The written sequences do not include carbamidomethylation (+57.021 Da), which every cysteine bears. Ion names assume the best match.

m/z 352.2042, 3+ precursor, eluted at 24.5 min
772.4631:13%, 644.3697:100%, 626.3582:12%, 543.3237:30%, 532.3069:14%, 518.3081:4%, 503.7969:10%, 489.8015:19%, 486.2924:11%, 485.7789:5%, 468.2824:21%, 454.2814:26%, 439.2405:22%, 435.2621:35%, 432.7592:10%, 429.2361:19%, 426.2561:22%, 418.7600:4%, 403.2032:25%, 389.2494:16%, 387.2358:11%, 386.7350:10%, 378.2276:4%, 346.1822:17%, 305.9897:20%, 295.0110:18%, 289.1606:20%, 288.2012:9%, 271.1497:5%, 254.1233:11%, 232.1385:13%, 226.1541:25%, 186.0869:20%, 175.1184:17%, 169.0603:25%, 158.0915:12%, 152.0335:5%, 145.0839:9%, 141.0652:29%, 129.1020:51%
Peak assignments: 175.1184 is y1 +R, 288.2012 is y2 +L, 389.2494 is y3 +T, 543.3237 is y5 +GP, 644.3697 is y6 +T, 772.4631 is y7 +K, 386.7350 is y7^2, 435.2621 is y8^2 +P, 186.0869 is b2 +AN, 626.3582 is y6-H2O, 378.2276 is y7-NH3^2, 426.2561 is y8-H2O^2, 169.0603 is b2-NH3, 158.0915 is a2, 226.1541 is int(PK)
Proposed peptide: ANPKTGPTLR
Certainty: almost certain, 99%
Mods: none
Elemental formula: C45H79N15O14
Calculated mass: 1053.5931 Da
Precursor error: -2.2 ppm
Matched intensity: 47%
Backbone bonds with an ion: 7 of 9
Source protein: Translation initiation factor IF-3, mitochondrial (MTIF3, Q9H2K0)
Position in protein: 149-158
Precursor neutral mass: 1053.591 Da

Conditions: Taxonomy: Homo sapiens. The enzyme used for digestion was trypsin. Fragmented using HCD.